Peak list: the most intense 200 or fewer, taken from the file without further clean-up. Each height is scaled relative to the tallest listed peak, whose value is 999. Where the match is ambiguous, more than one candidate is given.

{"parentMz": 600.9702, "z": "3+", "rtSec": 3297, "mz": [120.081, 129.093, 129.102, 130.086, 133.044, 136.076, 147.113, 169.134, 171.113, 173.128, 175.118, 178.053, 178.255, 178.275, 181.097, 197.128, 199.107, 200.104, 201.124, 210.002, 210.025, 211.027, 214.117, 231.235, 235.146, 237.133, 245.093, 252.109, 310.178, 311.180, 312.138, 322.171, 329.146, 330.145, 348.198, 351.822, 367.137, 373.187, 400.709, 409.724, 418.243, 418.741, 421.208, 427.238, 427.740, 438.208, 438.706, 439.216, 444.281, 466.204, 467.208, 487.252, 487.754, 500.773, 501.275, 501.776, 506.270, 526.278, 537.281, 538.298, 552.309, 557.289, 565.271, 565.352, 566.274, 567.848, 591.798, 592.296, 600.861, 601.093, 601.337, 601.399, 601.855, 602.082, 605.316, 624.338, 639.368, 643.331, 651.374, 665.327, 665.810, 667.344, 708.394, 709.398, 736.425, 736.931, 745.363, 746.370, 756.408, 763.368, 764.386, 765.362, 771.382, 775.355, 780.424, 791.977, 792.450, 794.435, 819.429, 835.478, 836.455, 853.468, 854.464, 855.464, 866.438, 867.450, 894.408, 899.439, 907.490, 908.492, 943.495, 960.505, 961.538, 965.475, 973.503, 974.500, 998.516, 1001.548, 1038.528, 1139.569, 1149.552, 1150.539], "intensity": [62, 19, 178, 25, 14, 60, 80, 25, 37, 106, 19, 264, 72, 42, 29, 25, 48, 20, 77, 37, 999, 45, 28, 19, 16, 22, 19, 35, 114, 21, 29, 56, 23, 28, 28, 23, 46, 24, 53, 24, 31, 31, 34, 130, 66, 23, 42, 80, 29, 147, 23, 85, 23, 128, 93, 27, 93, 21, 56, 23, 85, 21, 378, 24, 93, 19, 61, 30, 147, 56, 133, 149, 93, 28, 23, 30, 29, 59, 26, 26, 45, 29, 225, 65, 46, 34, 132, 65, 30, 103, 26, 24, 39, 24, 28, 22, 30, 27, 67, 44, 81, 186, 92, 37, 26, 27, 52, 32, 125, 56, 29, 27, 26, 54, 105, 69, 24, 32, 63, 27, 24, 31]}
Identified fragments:
ion	m/z
y1	147.113
y2	310.178
y3	439.216
y4	552.309
y5	651.374
y6	708.394
y7	836.455
y8	907.490
y9	1038.528
y10	1139.569
b2	252.109
b3	367.137
b4	466.204
b5	565.271
b7	763.368
b8	894.408
b11	1150.539
y1-H2O	129.102
y1-NH3	130.086
y3-H2O	421.208
y7-NH3	819.429
y7-H2O++	409.724
b7-H2O	745.363
b7-H2O++	373.187
b8-H2O++	438.706
a4	438.208
a5	537.281
int. NDV	329.146
immonium Y	136.076
y2 iso1	311.180
b4 iso1	467.208
b5 iso1	566.274
y6 iso1	709.398
b7-H2O iso1	746.370
y8 iso1	908.492
Interpretation: HNDVVPTMAQGVLEYK (0.50); else HNDVVPTMAQGVIEYK (0.50)
The I/L forms fit the peaks equally well.

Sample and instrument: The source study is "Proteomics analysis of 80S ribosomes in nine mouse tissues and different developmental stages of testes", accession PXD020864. Sample from Mus musculus. The sample: material: kidney; time: adult; extract: 80S ribosome (monosome) proteins. Enzymatic digestion was performed using trypsin. Acquisition details: instrument Orbitrap Fusion Lumos, fragmentation HCD.